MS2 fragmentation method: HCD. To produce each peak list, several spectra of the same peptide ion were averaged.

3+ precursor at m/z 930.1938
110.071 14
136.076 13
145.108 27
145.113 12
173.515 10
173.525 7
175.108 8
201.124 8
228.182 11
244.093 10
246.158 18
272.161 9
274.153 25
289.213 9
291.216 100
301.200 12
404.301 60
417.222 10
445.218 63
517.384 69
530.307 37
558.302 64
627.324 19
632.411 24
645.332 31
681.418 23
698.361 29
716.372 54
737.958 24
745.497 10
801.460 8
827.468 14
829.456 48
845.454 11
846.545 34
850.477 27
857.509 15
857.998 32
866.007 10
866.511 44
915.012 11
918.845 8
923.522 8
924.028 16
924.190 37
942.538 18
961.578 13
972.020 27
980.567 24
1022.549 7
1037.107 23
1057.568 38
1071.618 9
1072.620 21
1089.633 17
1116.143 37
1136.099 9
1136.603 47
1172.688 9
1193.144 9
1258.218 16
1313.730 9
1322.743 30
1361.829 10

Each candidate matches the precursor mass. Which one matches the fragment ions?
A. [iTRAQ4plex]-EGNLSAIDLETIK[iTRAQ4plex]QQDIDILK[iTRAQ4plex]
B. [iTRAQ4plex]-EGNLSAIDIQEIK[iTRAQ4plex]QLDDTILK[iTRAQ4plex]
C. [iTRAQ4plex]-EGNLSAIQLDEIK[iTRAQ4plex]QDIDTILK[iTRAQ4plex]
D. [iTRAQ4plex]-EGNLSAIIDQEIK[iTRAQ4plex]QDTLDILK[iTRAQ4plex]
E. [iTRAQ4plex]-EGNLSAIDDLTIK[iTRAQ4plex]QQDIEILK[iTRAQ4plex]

D, sequence [iTRAQ4plex]-EGNLSAIIDQEIK[iTRAQ4plex]QDTLDILK[iTRAQ4plex]. Matched b and y ion counts: 22 for A, 25 for B, 25 for C, 32 for D and 17 for E.

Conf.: 0.99
Matched peaks:
y1+ +K[iTRAQ4plex]	291.216
y2+ +L	404.301
y3+ +I	517.384
y4+ +D	632.411
y5+ +L	745.497
y6+ +T	846.545
y7+ +D	961.578
y8+ +Q	1089.633
y9+ +K[iTRAQ4plex]	1361.829
y9++	681.418
y10++ +I	737.958
y12++ +QE	866.511
y13++ +D	924.028
y14++ +I	980.567
y15++ +I	1037.107
y16++ +A	1072.620
y17++ +S	1116.143
y18++ +L	1172.688
y20++ +GN	1258.218
b1+ +[iTRAQ4plex]-E	274.153
b3+ +GN	445.218
b4+ +L	558.302
b5+ +S	645.332
b6+ +A	716.372
b7+ +I	829.456
b8+ +I	942.538
b9+ +D	1057.568
b13++	850.477
b15++ +QD	972.020
b16++ +T	1022.549
b18++ +LD	1136.603
b19++ +I	1193.144
y8-H2O+	1071.618
y12-H2O++	857.509
y12-NH3++	857.998
y13-H2O++	915.012
b5-H2O+	627.324
b6-H2O+	698.361
a1+	246.158
a3+	417.222
a4+	530.307
a7+	801.460
p-H2O+++	924.190
int. LS	201.124
int. DQ	244.093
int. LSA	272.161
cleaved tag	145.108